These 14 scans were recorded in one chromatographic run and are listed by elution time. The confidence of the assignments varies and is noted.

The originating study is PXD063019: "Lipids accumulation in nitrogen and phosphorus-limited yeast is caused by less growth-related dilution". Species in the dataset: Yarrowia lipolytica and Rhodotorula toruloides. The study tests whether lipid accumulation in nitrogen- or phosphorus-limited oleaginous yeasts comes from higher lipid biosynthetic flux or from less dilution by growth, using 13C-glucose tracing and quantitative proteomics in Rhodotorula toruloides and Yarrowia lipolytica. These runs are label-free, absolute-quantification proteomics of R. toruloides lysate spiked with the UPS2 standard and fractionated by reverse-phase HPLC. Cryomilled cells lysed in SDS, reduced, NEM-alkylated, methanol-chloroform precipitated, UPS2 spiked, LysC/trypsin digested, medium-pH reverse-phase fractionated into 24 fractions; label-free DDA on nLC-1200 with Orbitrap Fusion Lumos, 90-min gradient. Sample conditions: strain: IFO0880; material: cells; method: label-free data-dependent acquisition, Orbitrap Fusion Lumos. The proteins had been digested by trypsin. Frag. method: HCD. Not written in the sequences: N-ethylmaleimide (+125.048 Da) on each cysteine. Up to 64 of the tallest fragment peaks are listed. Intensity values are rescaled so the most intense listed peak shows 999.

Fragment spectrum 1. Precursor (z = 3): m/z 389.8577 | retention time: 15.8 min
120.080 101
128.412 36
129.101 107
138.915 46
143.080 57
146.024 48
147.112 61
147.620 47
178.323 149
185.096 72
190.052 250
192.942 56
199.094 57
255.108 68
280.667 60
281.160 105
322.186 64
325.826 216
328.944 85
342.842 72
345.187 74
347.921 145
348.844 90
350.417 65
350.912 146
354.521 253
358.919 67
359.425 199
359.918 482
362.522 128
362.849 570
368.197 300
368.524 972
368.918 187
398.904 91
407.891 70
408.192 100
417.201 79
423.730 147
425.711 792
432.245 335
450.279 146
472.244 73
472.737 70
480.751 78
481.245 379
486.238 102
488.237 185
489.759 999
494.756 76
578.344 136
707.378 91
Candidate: (+42.01)-M(+15.99)DREQFRK, probability 98%
Mods: acetylation on the N-terminus and oxidation on M1
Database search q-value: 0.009
Marked peaks:
* 120.080 = imm. F
* 129.101 = y1-H2O+
* 147.112 = y1+
* 190.052 = b1+
* 281.160 = y4-NH3++
* 345.187 = y5-H2O++
* 368.524 = precursor-CH4SO+++
* 423.730 = y6-NH3++
* 432.245 = y6++
* 450.279 = y3+
* 480.751 = y7-H2O++
* 481.245 = y7-NH3++
* 489.759 = y7++
* 578.344 = y4+
* 707.378 = y5+

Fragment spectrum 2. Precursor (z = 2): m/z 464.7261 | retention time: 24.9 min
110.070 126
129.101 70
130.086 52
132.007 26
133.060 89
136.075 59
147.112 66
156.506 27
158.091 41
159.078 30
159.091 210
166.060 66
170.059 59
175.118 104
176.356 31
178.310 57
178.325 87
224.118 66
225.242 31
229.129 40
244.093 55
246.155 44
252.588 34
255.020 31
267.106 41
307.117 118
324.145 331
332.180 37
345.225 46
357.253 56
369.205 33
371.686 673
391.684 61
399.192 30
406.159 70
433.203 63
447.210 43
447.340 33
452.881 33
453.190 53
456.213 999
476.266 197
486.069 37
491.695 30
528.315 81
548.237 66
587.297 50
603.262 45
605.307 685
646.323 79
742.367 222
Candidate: WHEMVAR, probability 99%
Mods: none
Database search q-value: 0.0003
Marked peaks:
* 110.070 = imm. H
* 158.091 = y1-NH3+
* 159.091 = imm. W
* 175.118 = y1+
* 229.129 = y2-NH3+
* 246.155 = y2+
* 267.106 = internal-HE
* 324.145 = b2+
* 345.225 = y3+
* 371.686 = y6++
* 453.190 = b3+
* 456.213 = precursor-NH3++
* 476.266 = y4+
* 587.297 = y5-H2O+
* 605.307 = y5+
* 742.367 = y6+

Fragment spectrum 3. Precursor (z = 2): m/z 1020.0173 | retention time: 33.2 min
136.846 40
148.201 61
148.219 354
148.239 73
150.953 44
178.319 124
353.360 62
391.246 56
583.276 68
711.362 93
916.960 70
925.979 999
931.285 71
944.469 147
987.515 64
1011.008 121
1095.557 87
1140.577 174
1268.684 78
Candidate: STPPSSVDKPVPTVEQGEGK, probability 60%; else another sequence or form, probability 40%
Marked peaks:
* 583.276 = internal-PPSSVD
* 925.979 = y18++
* 944.469 = y9+
* 1011.008 = precursor-H2O++
* 1268.684 = y12+

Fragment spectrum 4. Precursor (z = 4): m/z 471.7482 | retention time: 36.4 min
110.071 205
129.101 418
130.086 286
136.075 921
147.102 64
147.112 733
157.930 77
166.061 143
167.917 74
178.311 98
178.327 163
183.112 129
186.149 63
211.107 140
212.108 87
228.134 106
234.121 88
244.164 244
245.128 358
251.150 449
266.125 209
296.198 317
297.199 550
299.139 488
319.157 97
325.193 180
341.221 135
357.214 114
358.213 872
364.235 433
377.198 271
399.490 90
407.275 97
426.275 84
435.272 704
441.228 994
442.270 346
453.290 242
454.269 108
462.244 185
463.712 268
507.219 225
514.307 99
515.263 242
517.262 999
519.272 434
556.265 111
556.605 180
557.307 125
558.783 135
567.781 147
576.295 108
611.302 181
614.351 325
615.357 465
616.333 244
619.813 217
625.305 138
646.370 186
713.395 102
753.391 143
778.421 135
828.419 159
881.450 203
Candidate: IHLAPNSNGVGAHVPTGDK, probability 99%
Mods: none
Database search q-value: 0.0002
Marked peaks:
* 110.071 = imm. H
* 129.101 = y1-H2O+
* 130.086 = y1-NH3+
* 147.112 = y1+
* 228.134 = internal-VGA
* 251.150 = b2+
* 266.125 = internal-GAH
* 319.157 = y3+
* 364.235 = b3+
* 377.198 = y7++
* 407.275 = a4+
* 435.272 = b4+
* 441.228 = y9++
* 517.262 = y5+
* 519.272 = y11++
* 567.781 = y12-NH3++
* 576.295 = y12++
* 611.302 = y13-NH3++
* 616.333 = y6+
* 619.813 = y13++
* 646.370 = b6+
* 753.391 = y7+
* 881.450 = y9+

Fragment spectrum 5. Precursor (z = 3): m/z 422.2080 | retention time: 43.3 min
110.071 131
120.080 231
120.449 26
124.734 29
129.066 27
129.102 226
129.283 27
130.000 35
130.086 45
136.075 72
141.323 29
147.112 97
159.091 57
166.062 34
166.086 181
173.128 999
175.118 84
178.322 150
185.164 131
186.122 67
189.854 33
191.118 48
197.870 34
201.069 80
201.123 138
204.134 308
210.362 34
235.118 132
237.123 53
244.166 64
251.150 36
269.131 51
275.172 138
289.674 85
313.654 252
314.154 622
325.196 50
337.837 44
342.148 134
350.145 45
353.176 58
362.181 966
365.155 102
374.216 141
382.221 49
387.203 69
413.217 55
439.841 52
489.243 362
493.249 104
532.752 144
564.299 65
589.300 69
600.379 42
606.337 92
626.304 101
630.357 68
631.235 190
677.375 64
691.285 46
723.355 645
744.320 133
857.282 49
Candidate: SLCIPHDQAR, probability 99%
Mods: only the fixed ones
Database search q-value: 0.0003
Marked peaks:
* 110.071 = imm. H
* 173.128 = a2+
* 175.118 = y1+
* 201.123 = b2+
* 235.118 = internal-PH
* 313.654 = y5++
* 314.154 = internal-LC-CO
* 342.148 = internal-LC
* 350.145 = internal-PHD
* 353.176 = y6-H2O++
* 362.181 = y6++
* 374.216 = y3+
* 489.243 = y4+
* 532.752 = y8++
* 589.300 = y9++
* 626.304 = y5+
* 723.355 = y6+

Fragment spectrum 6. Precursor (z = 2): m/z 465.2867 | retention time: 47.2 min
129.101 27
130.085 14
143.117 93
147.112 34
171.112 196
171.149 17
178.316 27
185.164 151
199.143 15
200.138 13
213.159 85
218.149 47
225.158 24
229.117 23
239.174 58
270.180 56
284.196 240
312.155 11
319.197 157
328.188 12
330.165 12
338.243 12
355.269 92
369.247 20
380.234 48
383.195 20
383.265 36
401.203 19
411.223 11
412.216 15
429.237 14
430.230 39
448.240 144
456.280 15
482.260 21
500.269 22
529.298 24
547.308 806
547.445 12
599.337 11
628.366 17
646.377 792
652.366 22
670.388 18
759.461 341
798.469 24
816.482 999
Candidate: LGLVVETAK, probability 99%
Mods: none
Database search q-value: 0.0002
Marked peaks:
* 129.101 = y1-H2O+
* 130.085 = y1-NH3+
* 143.117 = a2+
* 147.112 = y1+
* 171.112 = b2+
* 171.149 = internal-VV-CO
* 185.164 = internal-LV-CO
* 199.143 = internal-VV
* 200.138 = y2-H2O+
* 213.159 = internal-LV
* 218.149 = y2+
* 229.117 = internal-VE
* 270.180 = internal-GLV
* 284.196 = b3+
* 312.155 = internal-VET-H2O
* 319.197 = y3+
* 328.188 = internal-VVE
* 330.165 = internal-VET
* 355.269 = a4+
* 369.247 = internal-GLVV
* 380.234 = y7++
* 383.265 = b4+
* 401.203 = internal-VETA
* 429.237 = internal-VVET
* 430.230 = y4-H2O+
* 448.240 = y4+
* 456.280 = precursor-H2O++
* 529.298 = y5-H2O+
* 547.308 = y5+
* 628.366 = y6-H2O+
* 646.377 = y6+
* 759.461 = y7+
* 798.469 = y8-H2O+
* 816.482 = y8+

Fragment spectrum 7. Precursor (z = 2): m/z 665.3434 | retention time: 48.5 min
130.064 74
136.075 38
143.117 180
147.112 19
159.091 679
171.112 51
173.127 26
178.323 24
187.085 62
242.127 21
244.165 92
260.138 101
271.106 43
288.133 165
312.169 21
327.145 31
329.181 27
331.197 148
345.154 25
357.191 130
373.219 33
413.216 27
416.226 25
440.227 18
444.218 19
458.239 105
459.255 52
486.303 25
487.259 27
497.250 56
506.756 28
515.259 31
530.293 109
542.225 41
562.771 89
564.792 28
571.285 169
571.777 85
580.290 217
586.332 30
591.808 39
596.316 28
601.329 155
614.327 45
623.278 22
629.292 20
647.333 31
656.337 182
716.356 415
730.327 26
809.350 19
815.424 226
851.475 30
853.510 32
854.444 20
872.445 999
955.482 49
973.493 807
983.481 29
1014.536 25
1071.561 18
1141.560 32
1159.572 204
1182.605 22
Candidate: GIWTGVDAAQSPK, probability 99%
Mods: none
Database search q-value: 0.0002
Marked peaks:
* 143.117 = a2+
* 147.112 = y1+
* 159.091 = imm. W
* 171.112 = b2+
* 244.165 = y2+
* 260.138 = internal-WT-CO
* 288.133 = internal-WT
* 327.145 = internal-WTG-H2O
* 331.197 = y3+
* 345.154 = internal-WTG
* 357.191 = b3+
* 440.227 = b4-H2O+
* 458.239 = b4+
* 459.255 = y4+
* 497.250 = b5-H2O+
* 515.259 = b5+
* 530.293 = y5+
* 571.285 = y11-H2O++
* 571.777 = y11-NH3++
* 580.290 = y11++
* 586.332 = a6+
* 596.316 = b6-H2O+
* 601.329 = y6+
* 614.327 = b6+
* 656.337 = precursor-H2O++
* 716.356 = y7+
* 815.424 = y8+
* 872.445 = y9+
* 955.482 = y10-H2O+
* 973.493 = y10+
* 1141.560 = y11-H2O+
* 1159.572 = y11+

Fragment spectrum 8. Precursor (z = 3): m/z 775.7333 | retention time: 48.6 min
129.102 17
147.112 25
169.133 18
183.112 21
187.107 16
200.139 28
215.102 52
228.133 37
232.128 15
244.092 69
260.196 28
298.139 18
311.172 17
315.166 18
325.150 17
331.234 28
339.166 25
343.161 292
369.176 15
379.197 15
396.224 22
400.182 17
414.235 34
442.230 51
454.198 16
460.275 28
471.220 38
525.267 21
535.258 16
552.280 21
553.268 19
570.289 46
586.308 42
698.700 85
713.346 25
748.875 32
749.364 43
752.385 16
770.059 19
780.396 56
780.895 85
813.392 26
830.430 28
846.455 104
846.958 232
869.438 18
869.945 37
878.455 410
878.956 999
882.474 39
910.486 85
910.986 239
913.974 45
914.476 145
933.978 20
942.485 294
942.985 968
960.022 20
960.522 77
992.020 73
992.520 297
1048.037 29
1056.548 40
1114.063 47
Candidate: VDQVGAPVGGRPTM(+15.99)QQVEEALK, probability 90%
Mods: oxidation on M14
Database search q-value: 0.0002
Marked peaks:
* 129.102 = y1-H2O+
* 147.112 = y1+
* 187.107 = a2+
* 215.102 = b2+
* 228.133 = internal-VGA
* 260.196 = y2+
* 311.172 = internal-PVGG
* 315.166 = a3+
* 325.150 = b3-H2O+
* 331.234 = y3+
* 343.161 = b3+
* 400.182 = internal-DQVG
* 414.235 = a4+
* 442.230 = b4+
* 460.275 = y4+
* 552.280 = b6-H2O+
* 570.289 = b6+
* 770.059 = precursor-NH3+++
* 780.396 = y14++
* 780.895 = y14++ M+1
* 846.455 = y16-CH4SO++
* 869.945 = y16-NH3++
* 878.455 = y16++
* 910.486 = y18-CH4SO++
* 913.974 = y17++
* 933.978 = y18-NH3++
* 942.485 = y18++
* 960.022 = y19-CH4SO++
* 992.020 = y19++

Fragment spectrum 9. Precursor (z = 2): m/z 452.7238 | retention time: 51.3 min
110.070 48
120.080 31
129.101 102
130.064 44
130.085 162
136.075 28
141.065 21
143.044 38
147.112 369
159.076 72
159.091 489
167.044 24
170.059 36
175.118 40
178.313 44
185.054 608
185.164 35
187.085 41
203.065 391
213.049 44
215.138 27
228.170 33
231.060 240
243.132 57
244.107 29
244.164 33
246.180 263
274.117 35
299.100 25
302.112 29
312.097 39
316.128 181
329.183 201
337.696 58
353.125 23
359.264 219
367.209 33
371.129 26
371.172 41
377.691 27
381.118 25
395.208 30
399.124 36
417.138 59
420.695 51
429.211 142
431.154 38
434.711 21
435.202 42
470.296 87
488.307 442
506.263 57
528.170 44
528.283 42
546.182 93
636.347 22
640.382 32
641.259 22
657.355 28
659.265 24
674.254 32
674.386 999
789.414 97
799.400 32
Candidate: DDWEIVK, probability 99%
Mods: none
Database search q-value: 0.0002
Marked peaks:
* 129.101 = y1-H2O+
* 130.085 = y1-NH3+
* 147.112 = y1+
* 159.091 = imm. W
* 203.065 = a2+
* 213.049 = b2-H2O+
* 215.138 = internal-EI-CO
* 228.170 = y2-H2O+
* 231.060 = b2+
* 243.132 = internal-EI
* 246.180 = y2+
* 274.117 = internal-DW-CO
* 302.112 = internal-DW
* 316.128 = internal-WE
* 329.183 = y5-NH3++
* 337.696 = y5++
* 359.264 = y3+
* 395.208 = y6++
* 399.124 = b3-H2O+
* 417.138 = b3+
* 429.211 = internal-WEI
* 431.154 = internal-DWE
* 470.296 = y4-H2O+
* 488.307 = y4+
* 528.170 = b4-H2O+
* 528.283 = internal-WEIV
* 546.182 = b4+
* 641.259 = b5-H2O+
* 657.355 = y5-NH3+
* 659.265 = b5+
* 674.386 = y5+
* 789.414 = y6+

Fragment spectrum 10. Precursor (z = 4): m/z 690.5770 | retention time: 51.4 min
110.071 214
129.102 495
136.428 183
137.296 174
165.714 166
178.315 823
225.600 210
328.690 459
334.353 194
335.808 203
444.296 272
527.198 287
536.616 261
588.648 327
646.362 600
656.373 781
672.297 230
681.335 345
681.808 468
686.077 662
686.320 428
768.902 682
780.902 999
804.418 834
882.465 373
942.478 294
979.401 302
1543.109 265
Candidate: NGDHANGSAGDGVAGHAWDSVKPDVLGR, probability 60%; else another sequence or form, probability 40%
Marked peaks:
* 110.071 = imm. H
* 328.690 = y6++
* 444.296 = y4+
* 527.198 = b12++
* 536.616 = y15+++
* 588.648 = y17+++
* 656.373 = y6+
* 686.077 = precursor-H2O++++
* 686.320 = precursor-NH3++++
* 768.902 = y14++
* 804.418 = y15++
* 882.465 = y17++

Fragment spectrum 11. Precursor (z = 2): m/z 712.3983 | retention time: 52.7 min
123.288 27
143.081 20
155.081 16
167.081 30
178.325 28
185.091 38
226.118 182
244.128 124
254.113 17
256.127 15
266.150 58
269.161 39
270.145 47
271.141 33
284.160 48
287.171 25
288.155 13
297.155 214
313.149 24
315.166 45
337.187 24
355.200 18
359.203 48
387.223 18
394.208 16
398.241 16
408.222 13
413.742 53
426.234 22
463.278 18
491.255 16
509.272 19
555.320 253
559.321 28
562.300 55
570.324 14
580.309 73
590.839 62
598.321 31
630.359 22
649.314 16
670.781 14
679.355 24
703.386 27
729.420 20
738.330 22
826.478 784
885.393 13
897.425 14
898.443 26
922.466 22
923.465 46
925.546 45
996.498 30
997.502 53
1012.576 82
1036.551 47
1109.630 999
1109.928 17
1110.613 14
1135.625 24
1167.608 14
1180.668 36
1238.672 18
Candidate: AATAPSVPVASLPSR, probability 99%
Mods: none
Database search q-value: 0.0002
Marked peaks:
* 143.081 = b2+
* 167.081 = internal-PS-H2O
* 185.091 = internal-PS
* 226.118 = b3-H2O+
* 244.128 = b3+
* 256.127 = internal-APS
* 266.150 = internal-PSV-H2O
* 270.145 = internal-TAP
* 284.160 = internal-PSV
* 287.171 = a4+
* 297.155 = b4-H2O+
* 315.166 = b4+
* 355.200 = internal-APSV
* 359.203 = y3+
* 394.208 = b5-H2O+
* 413.742 = y8++
* 463.278 = y9++
* 555.320 = y11++
* 559.321 = y5+
* 570.324 = a7+
* 580.309 = b7-H2O+
* 590.839 = y12++
* 598.321 = b7+
* 630.359 = y6+
* 703.386 = precursor-H2O++
* 729.420 = y7+
* 826.478 = y8+
* 925.546 = y9+
* 1012.576 = y10+
* 1109.630 = y11+
* 1180.668 = y12+

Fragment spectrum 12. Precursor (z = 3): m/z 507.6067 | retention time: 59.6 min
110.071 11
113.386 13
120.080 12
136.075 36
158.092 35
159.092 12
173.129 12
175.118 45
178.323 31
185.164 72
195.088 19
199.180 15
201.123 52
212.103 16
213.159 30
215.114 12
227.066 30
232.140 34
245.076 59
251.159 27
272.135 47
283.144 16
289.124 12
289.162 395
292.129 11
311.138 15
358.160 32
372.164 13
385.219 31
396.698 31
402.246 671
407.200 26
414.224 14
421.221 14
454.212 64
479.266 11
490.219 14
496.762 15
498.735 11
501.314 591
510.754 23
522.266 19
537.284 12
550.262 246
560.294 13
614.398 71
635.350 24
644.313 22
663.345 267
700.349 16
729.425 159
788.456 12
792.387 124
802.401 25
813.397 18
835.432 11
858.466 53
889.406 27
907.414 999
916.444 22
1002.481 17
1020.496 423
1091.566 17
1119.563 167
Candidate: RYTEIEDIVIGGR, probability 99%
Mods: none
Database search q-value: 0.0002
Marked peaks:
* 136.075 = imm. Y
* 158.092 = y1-NH3+
* 175.118 = y1+
* 185.164 = internal-IV-CO
* 213.159 = internal-IV
* 215.114 = y2-NH3+
* 227.066 = internal-ED-H2O
* 232.140 = y2+
* 245.076 = internal-ED
* 251.159 = y5++
* 272.135 = y3-NH3+
* 289.162 = y3+
* 358.160 = internal-IED
* 385.219 = y4-NH3+
* 396.698 = b6++
* 402.246 = y4+
* 421.221 = b3+
* 454.212 = b7++
* 501.314 = y5+
* 510.754 = b8++
* 522.266 = a4+
* 550.262 = b4+
* 614.398 = y6+
* 635.350 = a5+
* 663.345 = b5+
* 729.425 = y7+
* 792.387 = b6+
* 858.466 = y8+
* 889.406 = b7-H2O+
* 907.414 = b7+
* 1002.481 = b8-H2O+
* 1020.496 = b8+
* 1091.566 = a9+
* 1119.563 = b9+

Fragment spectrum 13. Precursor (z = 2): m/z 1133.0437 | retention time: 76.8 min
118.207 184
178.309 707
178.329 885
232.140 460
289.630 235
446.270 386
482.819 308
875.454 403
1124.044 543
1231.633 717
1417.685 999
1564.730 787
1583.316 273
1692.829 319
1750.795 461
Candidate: GMLGGVGEFGEVEQDNSLTIGR, probability 90%
Mods: none
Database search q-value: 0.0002
Marked peaks:
* 232.140 = y2+
* 446.270 = y4+
* 875.454 = y8+
* 1124.044 = precursor-H2O++
* 1231.633 = y11+
* 1417.685 = y13+
* 1750.795 = y16+

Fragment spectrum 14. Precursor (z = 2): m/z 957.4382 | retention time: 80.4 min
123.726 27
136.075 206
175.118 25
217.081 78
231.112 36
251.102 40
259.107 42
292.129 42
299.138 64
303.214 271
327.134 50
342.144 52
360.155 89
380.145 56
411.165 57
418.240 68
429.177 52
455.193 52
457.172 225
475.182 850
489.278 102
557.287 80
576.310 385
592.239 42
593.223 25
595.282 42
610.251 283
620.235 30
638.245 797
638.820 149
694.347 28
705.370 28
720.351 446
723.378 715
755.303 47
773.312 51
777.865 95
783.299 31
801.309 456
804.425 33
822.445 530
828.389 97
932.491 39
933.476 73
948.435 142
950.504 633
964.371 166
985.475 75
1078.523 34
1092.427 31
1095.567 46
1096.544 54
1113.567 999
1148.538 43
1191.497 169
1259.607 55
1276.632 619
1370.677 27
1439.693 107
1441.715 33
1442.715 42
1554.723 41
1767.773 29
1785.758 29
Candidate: (-17.03)-QFTDYYYQVFSADRK, probability 99%
Mods: cyclisation to pyroglutamate on the N-terminus
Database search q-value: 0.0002
Marked peaks:
* 136.075 = imm. Y
* 217.081 = internal-TD
* 231.112 = a2+
* 259.107 = b2+
* 292.129 = internal-YQ
* 299.138 = internal-YY-CO
* 303.214 = y2+
* 327.134 = internal-YY
* 342.144 = b3-H2O+
* 360.155 = b3+
* 380.145 = internal-TDY
* 418.240 = y3+
* 455.193 = internal-YYQ
* 457.172 = b4-H2O+
* 475.182 = b4+
* 489.278 = y4+
* 557.287 = y9++
* 576.310 = y5+
* 610.251 = a5+
* 620.235 = b5-H2O+
* 638.245 = b5+
* 638.820 = y10++
* 705.370 = y6-H2O+
* 720.351 = y11++
* 723.378 = y6+
* 773.312 = a6+
* 777.865 = y12++
* 783.299 = b6-H2O+
* 801.309 = b6+
* 822.445 = y7+
* 828.389 = y13++
* 932.491 = y8-H2O+
* 933.476 = y8-NH3+
* 948.435 = precursor-H2O++
* 950.504 = y8+
* 964.371 = b7+
* 1092.427 = b8+
* 1095.567 = y9-H2O+
* 1096.544 = y9-NH3+
* 1113.567 = y9+
* 1191.497 = b9+
* 1259.607 = y10-NH3+
* 1276.632 = y10+
* 1439.693 = y11+
* 1554.723 = y12+
* 1767.773 = b14+